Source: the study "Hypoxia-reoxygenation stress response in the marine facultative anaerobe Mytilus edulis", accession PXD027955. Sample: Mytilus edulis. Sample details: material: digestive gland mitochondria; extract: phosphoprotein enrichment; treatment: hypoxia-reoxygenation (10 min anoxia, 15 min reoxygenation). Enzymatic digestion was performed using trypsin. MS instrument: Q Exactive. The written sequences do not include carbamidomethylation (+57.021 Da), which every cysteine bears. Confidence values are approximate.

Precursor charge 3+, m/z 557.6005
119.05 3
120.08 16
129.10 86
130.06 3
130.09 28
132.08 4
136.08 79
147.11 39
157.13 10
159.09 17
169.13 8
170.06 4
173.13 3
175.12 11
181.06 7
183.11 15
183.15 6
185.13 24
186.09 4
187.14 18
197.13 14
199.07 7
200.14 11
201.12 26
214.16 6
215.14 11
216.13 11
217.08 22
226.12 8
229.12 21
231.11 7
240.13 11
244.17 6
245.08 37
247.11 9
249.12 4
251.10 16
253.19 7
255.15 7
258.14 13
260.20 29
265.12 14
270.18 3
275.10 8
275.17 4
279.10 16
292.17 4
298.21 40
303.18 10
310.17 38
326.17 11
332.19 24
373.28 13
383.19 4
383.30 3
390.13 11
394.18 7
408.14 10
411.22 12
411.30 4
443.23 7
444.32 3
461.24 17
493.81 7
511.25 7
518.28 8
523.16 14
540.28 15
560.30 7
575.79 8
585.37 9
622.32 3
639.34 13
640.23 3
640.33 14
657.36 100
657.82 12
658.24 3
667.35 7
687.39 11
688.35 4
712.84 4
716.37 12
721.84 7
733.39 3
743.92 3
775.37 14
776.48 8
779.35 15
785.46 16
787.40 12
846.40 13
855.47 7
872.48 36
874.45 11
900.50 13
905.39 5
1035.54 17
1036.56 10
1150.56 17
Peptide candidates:
- IDEYDYSKPVEGQK 99%
Elemental formula: C74H111N17O27 | Monoisotopic mass: 1669.7835 Da | Share of listed intensity explained: 47% | Observed mass: 1669.780 Da
Peak identities: y1 at 147.11, y2 at 275.17, y3 at 332.19, y4 at 461.24, y5 at 560.30, y6 at 657.36, y7 at 785.46, y8 at 872.48, y9 at 1035.54, y9^2+ at 518.28, y10 at 1150.56, y10^2+ at 575.79, y12^2+ at 721.84, y13^2+ at 779.35, b2 at 229.12, y1-18 at 129.10, y1-17 at 130.09, y2-17 at 258.14, y4-18 at 443.23, y6-18 at 639.34, y6-17 at 640.33, y12-18^2+ at 712.84, a2 at 201.12, int PVE at 326.17, int PVEG at 383.19, int DEY-18 at 390.13, int DEY at 408.14, int DEYD at 523.16, imm(Y) at 136.08